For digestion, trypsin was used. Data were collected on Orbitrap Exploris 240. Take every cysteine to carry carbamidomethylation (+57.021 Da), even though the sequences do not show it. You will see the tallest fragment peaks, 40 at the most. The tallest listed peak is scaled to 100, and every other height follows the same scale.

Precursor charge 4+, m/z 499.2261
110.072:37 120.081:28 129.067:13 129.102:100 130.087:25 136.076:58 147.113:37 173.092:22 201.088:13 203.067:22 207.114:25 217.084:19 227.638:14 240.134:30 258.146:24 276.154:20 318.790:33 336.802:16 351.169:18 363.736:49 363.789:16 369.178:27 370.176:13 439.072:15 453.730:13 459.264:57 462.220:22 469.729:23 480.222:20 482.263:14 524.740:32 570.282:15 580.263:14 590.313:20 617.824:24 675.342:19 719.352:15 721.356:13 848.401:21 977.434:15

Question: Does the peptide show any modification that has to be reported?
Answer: No modifications to list.

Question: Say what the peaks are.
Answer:
* 129.102 = y1-H2O
* 130.087 = y1-NH3
* 147.113 = y1
* 240.134 = b2-H2O
* 258.146 = b2
* 276.154 = y2
* 369.178 = b3-H2O
* 462.220 = y4
* 480.222 = y8-H2O++
* 482.263 = b4-H2O
* 524.740 = y9++
* 570.282 = b5-NH3
* 580.263 = y10-H2O++
* 590.313 = y5
* 719.352 = y6
* 848.401 = y7
* 977.434 = y8

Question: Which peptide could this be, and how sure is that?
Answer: EKEISDDEAEEEKGEEK
Match probability: 99%

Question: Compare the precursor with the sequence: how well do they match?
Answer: The theoretical m/z is 499.2235, which gives an error of +5.3 ppm.